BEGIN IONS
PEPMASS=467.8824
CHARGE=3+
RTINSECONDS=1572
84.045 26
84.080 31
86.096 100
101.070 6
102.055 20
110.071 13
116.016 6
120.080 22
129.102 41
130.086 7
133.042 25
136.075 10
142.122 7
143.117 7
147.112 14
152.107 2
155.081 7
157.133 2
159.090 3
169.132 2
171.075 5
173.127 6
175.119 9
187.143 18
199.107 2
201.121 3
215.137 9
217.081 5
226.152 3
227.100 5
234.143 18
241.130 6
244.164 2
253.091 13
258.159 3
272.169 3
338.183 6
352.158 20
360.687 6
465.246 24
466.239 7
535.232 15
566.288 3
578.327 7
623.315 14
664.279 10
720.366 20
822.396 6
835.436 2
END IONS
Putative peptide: DHVLLC[+57.0215]EGEDSK
Assignment confidence: 99%
Mods: carbamidomethylation on C6 | Calculated monoisotopic mass: 1400.6242 Da | Matched intensity: 64% | Bond coverage: 8 of 11
Ion assignments: 84.045 immonium E-H2O, 84.080 immonium K-NH3, 86.096 immonium L/I, 102.055 immonium E, 110.071 immonium H, 129.102 y1-H2O, 130.086 y1-NH3, 133.042 immonium C(cam), 147.112 y1, 234.143 y2, 253.091 b2, 352.158 b3, 465.246 b4, 535.232 y5, 578.327 b5, 664.279 y6

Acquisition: The biological material was derived from Mus musculus. Enzyme: trypsin. The spectra were recorded on Q Exactive.